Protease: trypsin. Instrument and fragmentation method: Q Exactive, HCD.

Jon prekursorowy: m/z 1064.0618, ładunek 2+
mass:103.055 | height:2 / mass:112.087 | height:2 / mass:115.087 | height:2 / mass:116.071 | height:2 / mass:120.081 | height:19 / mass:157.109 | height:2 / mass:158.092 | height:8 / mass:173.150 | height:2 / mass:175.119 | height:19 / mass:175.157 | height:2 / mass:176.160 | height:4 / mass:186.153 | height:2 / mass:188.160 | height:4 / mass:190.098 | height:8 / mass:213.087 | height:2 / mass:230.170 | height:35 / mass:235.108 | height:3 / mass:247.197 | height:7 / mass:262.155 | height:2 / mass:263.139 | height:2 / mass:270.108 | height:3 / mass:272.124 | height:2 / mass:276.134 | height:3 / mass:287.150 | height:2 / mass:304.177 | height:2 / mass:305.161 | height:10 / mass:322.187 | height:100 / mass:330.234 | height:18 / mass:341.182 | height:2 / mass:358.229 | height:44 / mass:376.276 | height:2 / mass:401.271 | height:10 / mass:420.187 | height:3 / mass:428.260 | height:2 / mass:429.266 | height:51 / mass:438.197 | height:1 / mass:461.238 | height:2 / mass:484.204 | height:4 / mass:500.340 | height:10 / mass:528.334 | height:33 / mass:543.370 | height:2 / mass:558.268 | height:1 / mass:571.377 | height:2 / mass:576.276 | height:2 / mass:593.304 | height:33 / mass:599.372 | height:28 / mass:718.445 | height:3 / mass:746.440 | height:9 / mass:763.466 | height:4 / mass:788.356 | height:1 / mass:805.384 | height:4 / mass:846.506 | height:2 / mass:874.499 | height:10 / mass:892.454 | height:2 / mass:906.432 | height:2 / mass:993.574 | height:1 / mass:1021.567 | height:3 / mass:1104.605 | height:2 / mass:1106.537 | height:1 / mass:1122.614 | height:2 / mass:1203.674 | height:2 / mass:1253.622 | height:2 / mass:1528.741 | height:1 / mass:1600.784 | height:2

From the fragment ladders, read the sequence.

Neutral precursor mass: 2126.109 Da, from m/z 1064.0618 at charge 2+.

Series: y; read from: C-terminus; start: water plus a proton (19.018):
y1 175.119: +156.101 = R
y2 322.187: +147.068 = F
y ion 593.304: +271.117 = tentatively D + R, order unknown
y ion 805.384: +212.080 = tentatively D + P, order unknown
y ion 906.432: +101.048 = T
y ion 1253.622: +347.190 = a gap, left open
y ion 1528.741: +275.119 = tentatively F + Q, order unknown
Last y -> MH+ (whole peptide): 598.38 = a gap, left open

b series, read from the N-terminus, beginning at a proton (1.007):
b1 358.229: +357.222 = Q with the terminal +229.16
b2 429.266: +71.037 = A
b3 528.334: +99.068 = V
b4 599.372: +71.038 = A
b5 746.440: +147.068 = F
b6 874.499: +128.059 = Q
b7 1021.567: +147.068 = F
b8 1122.614: +101.047 = T

b 1122.614 plus y 906.432 differs from the neutral mass plus two protons by 99.08 = V

So far the sequence reads (+229.16)-QAVAFQFTVT<212.080><271.117>FR, with masses in place of the unread parts.

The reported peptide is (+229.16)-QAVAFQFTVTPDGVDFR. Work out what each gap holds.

212.080 Da is PD, whose residues add up to 212.080.
271.117 Da is GVD, whose residues add up to 271.117.
Peptide mass: 2126.100 Da (calculated).

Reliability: 0.99
Peak assignments:
ion	m/z
y1+	175.119
y2+	322.187
y5+	593.304
y7+	805.384
y8+	906.432
y11+	1253.622
y13+	1528.741
b1+	358.229
b2+	429.266
b3+	528.334
b4+	599.372
b5+	746.440
b6+	874.499
b7+	1021.567
b8+	1122.614
y1-H2O+	157.109
y1-NH3+	158.092
y2-H2O+	304.177
y2-NH3+	305.161
y3-NH3+	420.187
y5-NH3+	576.276
y7-NH3+	788.356
b8-H2O+	1104.605
b9-H2O+	1203.674
a1+	330.234
a2+	401.271
a3+	500.340
a4+	571.377
a5+	718.445
a6+	846.506
a7+	993.574
internal-PD	213.087
internal-PDG	270.108
internal-DGV	272.124
internal-FQ	276.134
internal-PDGVD	484.204
imm. R-NH3	112.087
imm. F	120.081
whole tag	230.170